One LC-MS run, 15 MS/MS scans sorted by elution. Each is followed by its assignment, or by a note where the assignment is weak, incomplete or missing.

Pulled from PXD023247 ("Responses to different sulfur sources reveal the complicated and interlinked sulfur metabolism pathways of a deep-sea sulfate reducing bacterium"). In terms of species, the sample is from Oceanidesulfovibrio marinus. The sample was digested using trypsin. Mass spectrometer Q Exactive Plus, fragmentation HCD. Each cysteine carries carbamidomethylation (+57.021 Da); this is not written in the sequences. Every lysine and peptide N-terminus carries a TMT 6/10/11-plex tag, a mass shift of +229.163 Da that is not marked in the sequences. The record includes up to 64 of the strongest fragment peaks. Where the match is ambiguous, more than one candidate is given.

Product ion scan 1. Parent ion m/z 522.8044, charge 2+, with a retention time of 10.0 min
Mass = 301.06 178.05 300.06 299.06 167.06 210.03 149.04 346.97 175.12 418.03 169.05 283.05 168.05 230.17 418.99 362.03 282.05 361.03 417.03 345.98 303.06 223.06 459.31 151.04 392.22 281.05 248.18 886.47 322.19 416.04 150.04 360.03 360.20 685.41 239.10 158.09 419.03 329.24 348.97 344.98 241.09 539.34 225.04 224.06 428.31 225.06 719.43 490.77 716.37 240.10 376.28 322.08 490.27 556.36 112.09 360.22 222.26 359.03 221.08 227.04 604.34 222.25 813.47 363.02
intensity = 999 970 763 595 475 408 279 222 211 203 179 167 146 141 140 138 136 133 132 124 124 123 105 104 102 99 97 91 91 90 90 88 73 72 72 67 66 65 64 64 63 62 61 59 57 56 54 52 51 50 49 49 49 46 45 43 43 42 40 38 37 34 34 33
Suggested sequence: VVQEQGR 90%
Bond coverage: 6 of 6
Marked peaks: y1 = 175.12; cleaved tag = 230.17; y3 = 360.20; b4 = 685.41; y1-NH3 = 158.09; b1 = 329.24; b3-NH3 = 539.34; b2 = 428.31; y6 = 716.37; b3 = 556.36; Imm-R-NH3 = 112.09; b5 = 813.47

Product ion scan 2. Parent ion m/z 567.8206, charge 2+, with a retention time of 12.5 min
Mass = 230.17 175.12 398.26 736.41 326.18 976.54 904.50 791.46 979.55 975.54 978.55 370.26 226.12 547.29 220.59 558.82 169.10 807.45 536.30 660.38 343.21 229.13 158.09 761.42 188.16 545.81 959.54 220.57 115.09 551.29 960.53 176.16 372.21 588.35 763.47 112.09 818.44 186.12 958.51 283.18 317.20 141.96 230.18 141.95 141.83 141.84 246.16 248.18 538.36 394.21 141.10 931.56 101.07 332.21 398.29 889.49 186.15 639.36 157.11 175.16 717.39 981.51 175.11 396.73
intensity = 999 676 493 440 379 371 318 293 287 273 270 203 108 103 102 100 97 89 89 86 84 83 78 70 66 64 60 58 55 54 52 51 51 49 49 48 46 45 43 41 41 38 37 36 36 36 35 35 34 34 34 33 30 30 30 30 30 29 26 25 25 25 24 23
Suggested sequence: STELTQAR 99%
Bond coverage: 7 of 7
Marked peaks: cleaved tag = 230.17; y1 = 175.12; b3 = 547.29; precursor-H2O++ = 558.82; b4 = 660.38; y2-NH3 = 229.13; y1-NH3 = 158.09; b5 = 761.42; b7 = 960.53; y5 = 588.35; Imm-R-NH3 = 112.09; y7 = 818.44; b1 = 317.20; y2 = 246.16; Imm-Q = 101.07; b6 = 889.49; y1-H2O = 157.11; y6 = 717.39

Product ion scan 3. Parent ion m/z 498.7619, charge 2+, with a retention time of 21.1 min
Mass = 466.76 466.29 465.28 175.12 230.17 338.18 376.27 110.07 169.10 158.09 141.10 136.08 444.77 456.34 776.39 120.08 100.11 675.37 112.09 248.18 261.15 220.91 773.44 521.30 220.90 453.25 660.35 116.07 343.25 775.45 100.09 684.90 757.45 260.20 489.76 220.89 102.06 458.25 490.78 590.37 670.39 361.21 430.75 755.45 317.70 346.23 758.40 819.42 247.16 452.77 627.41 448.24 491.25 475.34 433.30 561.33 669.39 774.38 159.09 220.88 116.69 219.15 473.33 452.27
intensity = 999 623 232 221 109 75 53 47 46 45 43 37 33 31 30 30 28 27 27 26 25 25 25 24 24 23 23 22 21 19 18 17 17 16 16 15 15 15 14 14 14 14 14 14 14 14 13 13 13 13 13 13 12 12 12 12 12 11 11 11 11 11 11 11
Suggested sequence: MSLGGM[Oxidation]R 90%
Bond coverage: 5 of 6
Marked peaks: precursor-CH4SO++ = 466.76; y1 = 175.12; cleaved tag = 230.17; y1-NH3 = 158.09; b5 = 675.37; Imm-R-NH3 = 112.09; precursor-H2O++ = 489.76; b1 = 361.21; b6-CH4SO = 758.40; b2 = 448.24; b3 = 561.33

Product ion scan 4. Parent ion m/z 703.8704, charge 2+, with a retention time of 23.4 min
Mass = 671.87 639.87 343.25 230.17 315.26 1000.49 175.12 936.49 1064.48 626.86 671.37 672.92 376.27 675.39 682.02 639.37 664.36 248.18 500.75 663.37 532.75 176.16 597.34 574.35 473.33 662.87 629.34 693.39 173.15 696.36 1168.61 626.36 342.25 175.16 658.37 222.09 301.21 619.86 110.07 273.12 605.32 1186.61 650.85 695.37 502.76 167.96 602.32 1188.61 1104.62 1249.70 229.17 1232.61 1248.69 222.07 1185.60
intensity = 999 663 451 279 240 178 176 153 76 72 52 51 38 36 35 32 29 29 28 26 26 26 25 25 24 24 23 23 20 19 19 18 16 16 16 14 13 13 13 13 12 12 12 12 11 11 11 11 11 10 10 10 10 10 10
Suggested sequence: IPAM[Oxidation]M[Oxidation]QALDR 90%
Bond coverage: 3 of 9
Marked peaks: precursor-CH4SO++ = 671.87; b1 = 343.25; cleaved tag = 230.17; a1 = 315.26; y9-CH4SO = 1000.49; y1 = 175.12; y9 = 1064.48; y9-CH4SO++ = 500.75; y9++ = 532.75; b9-CH4SO = 1168.61; y2-NH3 = 273.12; y5 = 602.32; b9 = 1232.61

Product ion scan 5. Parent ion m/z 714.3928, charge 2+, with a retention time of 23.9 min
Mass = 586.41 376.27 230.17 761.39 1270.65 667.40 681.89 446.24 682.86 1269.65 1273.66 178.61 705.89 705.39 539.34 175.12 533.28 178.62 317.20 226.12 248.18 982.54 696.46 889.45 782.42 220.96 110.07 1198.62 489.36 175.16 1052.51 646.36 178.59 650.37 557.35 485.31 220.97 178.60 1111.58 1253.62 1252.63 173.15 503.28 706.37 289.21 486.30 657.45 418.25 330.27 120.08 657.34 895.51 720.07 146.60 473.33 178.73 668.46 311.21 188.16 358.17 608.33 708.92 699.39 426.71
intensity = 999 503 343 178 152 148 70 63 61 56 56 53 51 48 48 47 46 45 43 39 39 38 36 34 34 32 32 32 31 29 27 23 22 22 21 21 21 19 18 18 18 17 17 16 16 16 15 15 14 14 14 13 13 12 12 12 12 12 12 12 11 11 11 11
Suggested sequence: SESLDQYK 99%
Bond coverage: 7 of 7
Marked peaks: y1 = 376.27; cleaved tag = 230.17; b5 = 761.39; y3 = 667.40; b2 = 446.24; precursor-H2O++ isotope = 705.89; precursor-H2O++ = 705.39; y2 = 539.34; b3 = 533.28; b1 = 317.20; y6 = 982.54; b6 = 889.45; y4 = 782.42; b7 = 1052.51; b4 = 646.36; y3-NH3 = 650.37; y7 = 1111.58; a1 = 289.21; a2 = 418.25; y5 = 895.51

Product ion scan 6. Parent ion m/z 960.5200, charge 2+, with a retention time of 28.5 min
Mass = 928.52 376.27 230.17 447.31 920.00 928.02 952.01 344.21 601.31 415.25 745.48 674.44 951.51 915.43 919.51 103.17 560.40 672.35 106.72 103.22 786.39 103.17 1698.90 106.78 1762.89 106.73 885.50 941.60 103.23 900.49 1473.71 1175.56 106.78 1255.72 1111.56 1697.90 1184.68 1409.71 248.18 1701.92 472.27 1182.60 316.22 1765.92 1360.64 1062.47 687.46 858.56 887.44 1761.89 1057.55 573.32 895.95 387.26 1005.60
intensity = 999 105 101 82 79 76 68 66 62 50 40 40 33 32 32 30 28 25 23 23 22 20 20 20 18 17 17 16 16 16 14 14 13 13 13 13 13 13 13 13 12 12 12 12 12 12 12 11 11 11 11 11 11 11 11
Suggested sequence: NAGEANEM[Oxidation]IANIAK 99%
Bond coverage: 13 of 13
Marked peaks: precursor-CH4SO++ = 928.52; y1 = 376.27; cleaved tag = 230.17; y2 = 447.31; precursor-NH3++ = 952.01; b1 = 344.21; b4 = 601.31; b2 = 415.25; y5 = 745.48; y4 = 674.44; precursor-H2O++ = 951.51; b7 = 915.43; y3 = 560.40; b5 = 672.35; b6 = 786.39; y7-CH4SO = 941.60; b12 = 1473.71; b9 = 1175.56; y10-CH4SO = 1255.72; b9-CH4SO = 1111.56; y9-CH4SO = 1184.68; b12-CH4SO = 1409.71; b3 = 472.27; b10-CH4SO = 1182.60; a1 = 316.22; b11 = 1360.64; b8 = 1062.47; y6 = 858.56; a7 = 887.44; a4 = 573.32; a2 = 387.26; y7 = 1005.60

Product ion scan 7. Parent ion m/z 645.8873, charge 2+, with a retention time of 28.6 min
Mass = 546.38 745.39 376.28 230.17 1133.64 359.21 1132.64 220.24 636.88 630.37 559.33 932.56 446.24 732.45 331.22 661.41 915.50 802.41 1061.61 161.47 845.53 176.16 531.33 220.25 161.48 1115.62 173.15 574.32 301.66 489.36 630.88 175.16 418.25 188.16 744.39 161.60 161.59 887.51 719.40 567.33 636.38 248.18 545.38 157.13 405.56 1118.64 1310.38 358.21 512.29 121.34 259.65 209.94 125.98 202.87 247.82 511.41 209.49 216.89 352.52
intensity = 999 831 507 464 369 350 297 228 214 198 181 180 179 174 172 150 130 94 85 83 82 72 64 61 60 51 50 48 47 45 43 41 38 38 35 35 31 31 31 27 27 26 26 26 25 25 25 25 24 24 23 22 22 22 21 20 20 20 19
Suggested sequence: ESLADGIK 99%
Bond coverage: 7 of 7
Marked peaks: y3 = 546.38; b5 = 745.39; y1 = 376.28; cleaved tag = 230.17; b1 = 359.21; precursor-H2O++ = 636.88; b4 = 630.37; b3 = 559.33; y7 = 932.56; b2 = 446.24; y5 = 732.45; a1 = 331.22; y4 = 661.41; b7 = 915.50; b6 = 802.41; y6 = 845.53; a3 = 531.33; y2 = 489.36; a2 = 418.25; a7 = 887.51; y5-NH3++ = 358.21

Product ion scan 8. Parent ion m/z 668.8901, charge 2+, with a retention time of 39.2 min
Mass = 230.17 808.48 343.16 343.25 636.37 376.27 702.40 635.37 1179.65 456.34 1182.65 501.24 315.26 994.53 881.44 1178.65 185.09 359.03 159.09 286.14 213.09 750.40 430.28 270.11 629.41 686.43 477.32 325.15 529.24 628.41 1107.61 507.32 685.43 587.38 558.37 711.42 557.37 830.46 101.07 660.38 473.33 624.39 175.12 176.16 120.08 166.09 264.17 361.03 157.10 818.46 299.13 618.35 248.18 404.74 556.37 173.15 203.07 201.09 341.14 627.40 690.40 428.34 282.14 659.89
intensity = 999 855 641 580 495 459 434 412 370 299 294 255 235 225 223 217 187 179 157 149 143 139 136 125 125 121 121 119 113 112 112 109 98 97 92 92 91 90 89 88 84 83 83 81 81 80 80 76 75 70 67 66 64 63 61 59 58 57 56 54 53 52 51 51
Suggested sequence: LIMDQMK 99%
Bond coverage: 6 of 6
Marked peaks: cleaved tag = 230.17; b1 = 343.25; y1 = 376.27; b4 = 702.40; y3 = 635.37; b2 = 456.34; a1 = 315.26; y6 = 994.53; y5 = 881.44; y4 = 750.40; y2 = 507.32; b3 = 587.38; b5 = 830.46; Imm-Q = 101.07; precursor-NH3++ = 660.38; y3-NH3 = 618.35; a2 = 428.34; precursor-H2O++ = 659.89

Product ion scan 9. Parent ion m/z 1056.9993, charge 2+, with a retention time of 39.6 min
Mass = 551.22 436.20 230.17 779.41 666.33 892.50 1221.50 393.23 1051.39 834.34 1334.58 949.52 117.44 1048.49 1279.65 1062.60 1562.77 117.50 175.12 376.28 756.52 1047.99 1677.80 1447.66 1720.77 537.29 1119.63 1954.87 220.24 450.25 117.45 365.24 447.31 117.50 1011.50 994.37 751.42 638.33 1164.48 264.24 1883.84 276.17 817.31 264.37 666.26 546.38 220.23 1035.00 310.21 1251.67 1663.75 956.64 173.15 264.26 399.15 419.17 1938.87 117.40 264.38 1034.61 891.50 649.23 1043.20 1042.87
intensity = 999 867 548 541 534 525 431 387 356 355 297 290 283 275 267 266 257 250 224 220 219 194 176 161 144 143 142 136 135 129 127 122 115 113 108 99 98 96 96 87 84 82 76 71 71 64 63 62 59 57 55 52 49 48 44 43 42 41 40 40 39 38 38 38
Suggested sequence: YGSEILGLGCPADDCTR 99%
Bond coverage: 15 of 16
Marked peaks: y4 = 551.22; y3 = 436.20; cleaved tag = 230.17; b5 = 779.41; b4 = 666.33; b6 = 892.50; y11 = 1221.50; b1 = 393.23; y9 = 1051.39; y7 = 834.34; y12 = 1334.58; b7 = 949.52; precursor-NH3++ = 1048.49; b10 = 1279.65; b8 = 1062.60; b13 = 1562.77; y1 = 175.12; precursor-H2O++ = 1047.99; b14 = 1677.80; y13 = 1447.66; y16 = 1720.77; b3 = 537.29; b9 = 1119.63; b2 = 450.25; a1 = 365.24; y8 = 994.37; a5 = 751.42; a4 = 638.33; y10 = 1164.48; y2 = 276.17; y7-NH3 = 817.31; y5 = 666.26; a10 = 1251.67; y15 = 1663.75; internal PADD = 399.15; y3-NH3 = 419.17; b16 = 1938.87; a8 = 1034.61; y5-NH3 = 649.23

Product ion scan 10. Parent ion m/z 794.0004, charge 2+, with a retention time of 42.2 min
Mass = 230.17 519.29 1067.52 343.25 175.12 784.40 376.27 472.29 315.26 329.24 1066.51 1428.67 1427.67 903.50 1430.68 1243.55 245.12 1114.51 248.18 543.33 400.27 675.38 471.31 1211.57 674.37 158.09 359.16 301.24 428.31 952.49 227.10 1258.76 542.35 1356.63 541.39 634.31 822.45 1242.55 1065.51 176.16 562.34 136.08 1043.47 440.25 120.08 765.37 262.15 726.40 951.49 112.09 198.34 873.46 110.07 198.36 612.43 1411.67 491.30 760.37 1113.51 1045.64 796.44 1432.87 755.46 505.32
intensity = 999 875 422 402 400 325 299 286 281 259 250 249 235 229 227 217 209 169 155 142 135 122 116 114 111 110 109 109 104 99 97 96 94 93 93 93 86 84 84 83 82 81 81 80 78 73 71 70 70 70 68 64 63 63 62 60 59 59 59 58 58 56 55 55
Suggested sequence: VAAAGGVLTLEK 90%
Bond coverage: 7 of 11
Marked peaks: cleaved tag = 230.17; y1 = 376.27; b1 = 329.24; b2 = 400.27; b3 = 471.31; a1 = 301.24; y11 = 1258.76; b4 = 542.35; y8 = 1045.64; b7 = 755.46; y2 = 505.32
Probably co-isolated: IEAMFEDGSISR, charge 2, m/z 792.40; its peaks: y1 = 175.12; y2 = 262.15; b2 = 472.29; y5 = 519.29; b3 = 543.33; y6 = 634.31; b4 = 674.37; b7 = 1065.51

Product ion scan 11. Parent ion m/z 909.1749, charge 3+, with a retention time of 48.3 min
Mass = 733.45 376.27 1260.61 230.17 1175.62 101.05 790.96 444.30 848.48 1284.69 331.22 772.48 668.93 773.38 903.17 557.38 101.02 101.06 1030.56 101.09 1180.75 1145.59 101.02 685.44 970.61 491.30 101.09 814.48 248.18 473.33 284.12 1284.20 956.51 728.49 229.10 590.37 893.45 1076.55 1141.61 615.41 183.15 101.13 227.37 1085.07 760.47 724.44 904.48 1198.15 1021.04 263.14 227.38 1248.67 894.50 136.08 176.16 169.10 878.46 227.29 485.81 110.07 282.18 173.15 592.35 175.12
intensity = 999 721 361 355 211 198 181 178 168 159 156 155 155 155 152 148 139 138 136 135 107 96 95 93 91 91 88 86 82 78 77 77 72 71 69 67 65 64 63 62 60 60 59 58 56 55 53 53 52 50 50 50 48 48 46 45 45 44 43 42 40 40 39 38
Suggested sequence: TLLQETDDDERPLPLAVVDK 99%
Bond coverage: 15 of 19
Marked peaks: y11++ = 733.45; y1 = 376.27; b9 = 1260.61; cleaved tag = 230.17; b19++ = 1175.62; y12++ = 790.96; b2 = 444.30; y13++ = 848.48; b1 = 331.22; y10++ = 668.93; b11++ = 773.38; precursor-H2O+++ = 903.17; b3 = 557.38; b7 = 1030.56; y9 = 1180.75; b8 = 1145.59; b4 = 685.44; y7 = 970.61; y2 = 491.30; b5 = 814.48; y15++ = 956.51; y3 = 590.37; y17-NH3++ = 1076.55; y18++ = 1141.61; y17++ = 1085.07; y5 = 760.47; y11-H2O++ = 724.44; y19++ = 1198.15; y16++ = 1021.04; b13++ = 878.46; y7++ = 485.81; internal PLA = 282.18

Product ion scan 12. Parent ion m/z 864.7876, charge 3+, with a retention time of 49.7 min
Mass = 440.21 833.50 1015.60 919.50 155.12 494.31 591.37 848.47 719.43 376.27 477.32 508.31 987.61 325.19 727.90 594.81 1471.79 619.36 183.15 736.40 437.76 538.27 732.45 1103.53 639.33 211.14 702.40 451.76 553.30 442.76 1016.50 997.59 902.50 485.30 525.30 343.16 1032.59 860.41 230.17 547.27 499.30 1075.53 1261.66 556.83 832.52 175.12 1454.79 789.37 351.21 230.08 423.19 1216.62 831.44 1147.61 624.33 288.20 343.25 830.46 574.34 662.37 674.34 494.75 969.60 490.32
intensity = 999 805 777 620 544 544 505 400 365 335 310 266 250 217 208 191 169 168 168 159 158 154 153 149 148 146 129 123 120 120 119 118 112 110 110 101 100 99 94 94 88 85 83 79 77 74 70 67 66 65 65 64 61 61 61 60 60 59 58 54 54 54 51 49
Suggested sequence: TM[Oxidation]LAAGSESLAVLSGVADEEQLR 90%
Bond coverage: 9 of 22
Marked peaks: b13-H2O = 1471.79; y10 = 1103.53; y9 = 1016.50; y7 = 860.41; cleaved tag = 230.17; b9-H2O = 1075.53; y1 = 175.12; y6 = 789.37; y11 = 1216.62; y2 = 288.20; b4 = 662.37; y5 = 674.34

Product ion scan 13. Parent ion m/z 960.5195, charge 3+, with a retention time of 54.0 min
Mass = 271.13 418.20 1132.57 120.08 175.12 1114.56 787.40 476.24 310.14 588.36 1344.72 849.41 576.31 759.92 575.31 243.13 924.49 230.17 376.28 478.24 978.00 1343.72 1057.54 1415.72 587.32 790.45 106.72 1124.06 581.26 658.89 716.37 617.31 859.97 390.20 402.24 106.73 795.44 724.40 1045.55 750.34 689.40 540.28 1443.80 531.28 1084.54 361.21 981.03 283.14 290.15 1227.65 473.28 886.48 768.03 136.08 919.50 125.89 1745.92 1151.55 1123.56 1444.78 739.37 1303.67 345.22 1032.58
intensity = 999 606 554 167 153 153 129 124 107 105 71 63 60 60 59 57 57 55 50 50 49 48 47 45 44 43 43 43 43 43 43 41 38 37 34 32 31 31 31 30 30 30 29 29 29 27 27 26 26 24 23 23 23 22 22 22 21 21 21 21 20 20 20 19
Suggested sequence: VKEQLMEMAAEELETTPDK 90%
Bond coverage: 11 of 18
Marked peaks: y3 = 588.36; b9++ = 759.92; b12++ = 924.49; cleaved tag = 230.17; y1 = 376.28; y11-NH3 = 1415.72; y5 = 790.45; b7++ = 658.89; b11++ = 859.97; b10++ = 795.44; b8++ = 724.40; b14++ = 1045.55; y4 = 689.40; b13++ = 981.03; y6 = 919.50; y7 = 1032.58

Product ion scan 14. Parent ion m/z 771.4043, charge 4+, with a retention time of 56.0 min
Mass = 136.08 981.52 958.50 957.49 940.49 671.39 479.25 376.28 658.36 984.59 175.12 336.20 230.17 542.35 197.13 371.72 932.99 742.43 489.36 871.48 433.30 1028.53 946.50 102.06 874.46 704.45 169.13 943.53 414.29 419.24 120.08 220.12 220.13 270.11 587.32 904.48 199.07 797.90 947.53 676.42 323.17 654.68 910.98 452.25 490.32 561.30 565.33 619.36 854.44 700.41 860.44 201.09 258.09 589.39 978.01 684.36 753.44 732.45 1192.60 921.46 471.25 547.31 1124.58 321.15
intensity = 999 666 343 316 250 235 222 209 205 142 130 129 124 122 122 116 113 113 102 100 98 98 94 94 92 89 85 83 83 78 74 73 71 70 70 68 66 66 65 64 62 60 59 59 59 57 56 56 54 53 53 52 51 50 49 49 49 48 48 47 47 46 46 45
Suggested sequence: GEELPPQLVNVGTGQDMTIAELADTVR 60%
Marked peaks: b4 = 658.36; y1 = 175.12; cleaved tag = 230.17; Imm-E = 102.06; y8 = 874.46; y5 = 561.30

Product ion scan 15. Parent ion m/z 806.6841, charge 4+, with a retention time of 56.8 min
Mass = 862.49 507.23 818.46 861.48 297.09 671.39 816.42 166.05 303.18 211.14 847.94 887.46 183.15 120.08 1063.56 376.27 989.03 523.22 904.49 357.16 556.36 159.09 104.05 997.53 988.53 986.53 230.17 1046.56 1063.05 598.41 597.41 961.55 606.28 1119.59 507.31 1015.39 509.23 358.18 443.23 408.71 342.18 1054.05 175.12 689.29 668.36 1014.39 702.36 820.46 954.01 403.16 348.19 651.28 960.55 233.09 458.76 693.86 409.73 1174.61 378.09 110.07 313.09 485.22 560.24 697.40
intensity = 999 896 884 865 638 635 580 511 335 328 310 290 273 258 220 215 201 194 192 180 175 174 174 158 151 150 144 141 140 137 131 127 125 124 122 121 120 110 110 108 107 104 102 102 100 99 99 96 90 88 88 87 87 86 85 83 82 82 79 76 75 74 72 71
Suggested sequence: FQYPEAAKDEGIVSMLVAPLSTDQR 99%
Bond coverage: 13 of 24
Marked peaks: y7 = 816.42; y2 = 303.18; b11++ = 847.94; y8 = 887.46; Imm-F = 120.08; b15++ isotope = 1063.56; b14-NH3++ = 989.03; b12++ = 904.49; Imm-M = 104.05; b14++ = 997.53; b14-H2O++ = 988.53; y9 = 986.53; cleaved tag = 230.17; b15++ = 1063.05; y5 = 606.28; b16++ = 1119.59; y7++ = 408.71; b15-H2O++ = 1054.05; y1 = 175.12; b3 = 668.36; b13++ = 954.01; b8++ = 697.40